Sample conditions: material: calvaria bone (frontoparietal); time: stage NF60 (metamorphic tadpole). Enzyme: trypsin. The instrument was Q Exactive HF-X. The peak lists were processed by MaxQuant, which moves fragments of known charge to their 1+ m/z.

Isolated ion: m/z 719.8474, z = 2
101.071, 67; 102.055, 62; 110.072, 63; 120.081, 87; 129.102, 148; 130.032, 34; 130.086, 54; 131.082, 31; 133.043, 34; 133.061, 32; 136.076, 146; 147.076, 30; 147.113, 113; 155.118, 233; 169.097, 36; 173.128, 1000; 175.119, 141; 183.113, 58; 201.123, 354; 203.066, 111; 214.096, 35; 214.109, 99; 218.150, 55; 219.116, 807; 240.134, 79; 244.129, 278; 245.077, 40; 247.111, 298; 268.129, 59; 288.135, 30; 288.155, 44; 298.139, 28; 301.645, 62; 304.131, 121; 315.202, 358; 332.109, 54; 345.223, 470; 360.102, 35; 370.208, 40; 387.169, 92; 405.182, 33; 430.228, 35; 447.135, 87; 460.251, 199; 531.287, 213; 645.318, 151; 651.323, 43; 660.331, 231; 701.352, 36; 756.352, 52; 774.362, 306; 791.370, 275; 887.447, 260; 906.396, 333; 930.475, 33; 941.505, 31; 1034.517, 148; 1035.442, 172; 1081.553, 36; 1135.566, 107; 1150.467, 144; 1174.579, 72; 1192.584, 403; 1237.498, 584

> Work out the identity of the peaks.
y1 +K = 147.113; y2 +A = 218.150; y3 +P = 315.202; y4 +D = 430.228; y6 +TN = 645.318; y7 +E = 774.362; y8 +I = 887.447; y9 +F = 1034.517; y10 +T = 1135.566; y11 +G = 1192.584; b2 +M[Oxidation]V = 247.111; b3 +G = 304.131; b4 +T = 405.182; y1-H2O = 129.102; y1-NH3 = 130.086; y2-NH3 = 201.123; y7-H2O = 756.352; y11-H2O = 1174.579; b2-CH4SO = 183.113; b3-CH4SO = 240.134; b4-H2O = 387.169; a2 = 219.116; Imm-E = 102.055; Imm-F = 120.081

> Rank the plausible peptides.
{"M[Oxidation]VGTFIETNDPAK": "very strong, 99%"}

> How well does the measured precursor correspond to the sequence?
Calculated m/z 719.8478 implies an error of -0.5 ppm.

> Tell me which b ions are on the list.
b2, b3 and b4.

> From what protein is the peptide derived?
Retinol-binding protein 4 (rbp4, P06172), residues 93 to 105; the same sequence is also encoded elsewhere (other genes: 1).